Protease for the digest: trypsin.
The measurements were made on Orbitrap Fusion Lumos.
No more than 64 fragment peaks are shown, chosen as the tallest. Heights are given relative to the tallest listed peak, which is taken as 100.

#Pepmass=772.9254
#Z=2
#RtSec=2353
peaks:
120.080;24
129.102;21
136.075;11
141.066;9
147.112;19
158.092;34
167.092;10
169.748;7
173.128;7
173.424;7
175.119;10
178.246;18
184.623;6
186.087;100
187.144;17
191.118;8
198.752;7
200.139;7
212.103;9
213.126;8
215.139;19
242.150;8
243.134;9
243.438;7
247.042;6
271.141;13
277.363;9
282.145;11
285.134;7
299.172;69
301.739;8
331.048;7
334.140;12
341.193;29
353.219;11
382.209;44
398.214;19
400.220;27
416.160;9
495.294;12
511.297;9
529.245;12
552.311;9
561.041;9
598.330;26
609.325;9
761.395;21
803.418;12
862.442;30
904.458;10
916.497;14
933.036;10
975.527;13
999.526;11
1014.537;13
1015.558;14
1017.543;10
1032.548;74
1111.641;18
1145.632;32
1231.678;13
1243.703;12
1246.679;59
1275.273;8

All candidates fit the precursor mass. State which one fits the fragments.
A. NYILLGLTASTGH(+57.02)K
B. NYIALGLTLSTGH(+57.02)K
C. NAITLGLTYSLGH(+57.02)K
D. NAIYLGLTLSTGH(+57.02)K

Answer: C (NAITLGLTYSLGH(+57.02)K). Ion matches (b and y): 3 for A, 3 for B, 14 for C and 6 for D.

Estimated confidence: probable
Explained peaks:
- 129.10: y1-H2O
- 136.08: imm(Y)
- 147.11: y1
- 158.09: a2
- 186.09: b2
- 187.14: internal-IT-CO
- 215.14: internal-IT
- 282.15: b3-NH3
- 299.17: b3
- 341.19: y2
- 382.21: b4-H2O
- 398.21: y3
- 400.22: b4
- 495.29: b5-H2O
- 511.30: y4
- 552.31: b6-H2O
- 598.33: y5
- 761.40: y6
- 862.44: y7
- 975.53: y8
- 1014.54: y9-H2O
- 1032.55: y9
- 1145.63: y10
- 1246.68: y11